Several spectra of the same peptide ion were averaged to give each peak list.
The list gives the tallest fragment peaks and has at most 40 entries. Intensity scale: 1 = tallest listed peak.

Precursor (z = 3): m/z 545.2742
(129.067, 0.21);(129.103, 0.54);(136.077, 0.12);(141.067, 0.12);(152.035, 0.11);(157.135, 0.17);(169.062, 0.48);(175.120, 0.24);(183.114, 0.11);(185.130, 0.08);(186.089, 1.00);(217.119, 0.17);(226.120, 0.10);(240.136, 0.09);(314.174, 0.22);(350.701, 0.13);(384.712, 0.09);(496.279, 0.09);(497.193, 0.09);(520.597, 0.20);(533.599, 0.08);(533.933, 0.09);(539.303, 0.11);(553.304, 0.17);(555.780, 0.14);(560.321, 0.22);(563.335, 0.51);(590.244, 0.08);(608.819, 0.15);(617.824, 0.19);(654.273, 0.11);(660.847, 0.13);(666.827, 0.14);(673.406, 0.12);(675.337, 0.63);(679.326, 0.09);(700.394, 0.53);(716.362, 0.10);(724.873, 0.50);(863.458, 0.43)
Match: GQVDENKYHGALFR
Conf.: near certain, 99%
Other possibilities: none
Modifications: none
Molecular formula: C72H108N22O22
Explained intensity: 66%
Bond coverage: 9 of 13
Peak identities: 186.09 = b2 | 675.34 = y11 2+ | 700.39 = y6 | 563.34 = y5 | 724.87 = y12 2+ | 169.06 = b2-NH3 | 863.46 = y7 | 175.12 = y1 | 129.07 = internal GA | 617.82 = y10 2+ | 553.30 = y9 2+ | 157.14 = internal AL-CO | 608.82 = y10-H2O 2+ | 666.83 = y11-NH3 2+ | 350.70 = y6 2+ | 136.08 = imm Y | 716.36 = y12-NH3 2+ | 496.28 = y8 2+ | 185.13 = internal AL

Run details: The material is from Escherichia coli. Ions fragmented via HCD.